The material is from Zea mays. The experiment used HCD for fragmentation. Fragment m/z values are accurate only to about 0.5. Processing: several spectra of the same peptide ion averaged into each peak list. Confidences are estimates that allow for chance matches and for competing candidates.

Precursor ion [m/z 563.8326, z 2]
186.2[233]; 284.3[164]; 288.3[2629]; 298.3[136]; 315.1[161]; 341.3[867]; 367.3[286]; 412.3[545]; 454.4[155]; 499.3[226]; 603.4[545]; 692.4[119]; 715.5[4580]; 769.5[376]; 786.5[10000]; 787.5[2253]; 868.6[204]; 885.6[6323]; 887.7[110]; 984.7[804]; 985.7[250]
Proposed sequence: AAVVALNAEIR
Conf.: secure
PTMs: none
Formula: C49H87N15O15
Theoretical neutral mass: 1125.6506 Da
Intensity explained: 93%
Bonds covered: 5 of 10
Residues the ladder does not order: L6-E9, I10-R11
Matched peaks: y2 = 288.3, b4 = 341.3, b5 = 412.3, b8-H2O = 692.4, y6 = 715.5, y7-NH3 = 769.5, y7 = 786.5, y7 iso1 = 787.5, y8-NH3 = 868.6, y8 = 885.6, y9 = 984.7, y9 iso1 = 985.7